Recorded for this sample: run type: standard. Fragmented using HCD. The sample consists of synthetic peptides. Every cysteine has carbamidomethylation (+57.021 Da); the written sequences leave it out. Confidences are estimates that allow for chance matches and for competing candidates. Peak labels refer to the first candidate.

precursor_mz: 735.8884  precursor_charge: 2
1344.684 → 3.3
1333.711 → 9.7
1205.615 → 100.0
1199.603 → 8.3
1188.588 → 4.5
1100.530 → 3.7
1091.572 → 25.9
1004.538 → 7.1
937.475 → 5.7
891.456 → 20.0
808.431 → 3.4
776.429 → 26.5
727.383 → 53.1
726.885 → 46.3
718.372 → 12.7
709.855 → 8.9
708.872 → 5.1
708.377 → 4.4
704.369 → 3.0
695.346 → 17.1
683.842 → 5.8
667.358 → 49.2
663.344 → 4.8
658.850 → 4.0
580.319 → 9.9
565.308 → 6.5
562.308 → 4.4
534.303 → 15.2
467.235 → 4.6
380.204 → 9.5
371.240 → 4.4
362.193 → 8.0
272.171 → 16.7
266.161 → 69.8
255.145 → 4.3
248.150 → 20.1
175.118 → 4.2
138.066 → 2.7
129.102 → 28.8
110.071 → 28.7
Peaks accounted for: 175.12 -> y1 +R, 272.17 -> y2 +P, 371.24 -> y3 +V, 534.30 -> y4 +Y, 663.34 -> y5 +E, 776.43 -> y6 +L, 891.46 -> y7 +D, 1004.54 -> y8 +I, 1091.57 -> y9 +S, 1205.62 -> y10 +N, 1333.71 -> y11 +K, 667.36 -> y11(2+), 266.16 -> b2 +HK, 380.20 -> b3 +N, 467.24 -> b4 +S, 580.32 -> b5 +I, 695.35 -> b6 +D, 808.43 -> b7 +L, 937.48 -> b8 +E, 1100.53 -> b9 +Y, 1199.60 -> b10 +V, 255.15 -> y2-17, 1188.59 -> y10-17, 658.85 -> y11-17(2+), 248.15 -> b2-18, 362.19 -> b3-18, 562.31 -> b5-18, 726.89 -> precursor-18(2+), 110.07 -> imm. H, 727.38 -> precursor-18(2+) isotope
Proposed peptide: HKNSIDLEYVPR
Estimated probability: 0.99
Mods: none
Mass error: -0.3 ppm
Backbone bonds with an ion: 11 of 11
Measured neutral mass: 1469.762 Da
Order not fixed by the main ion series: none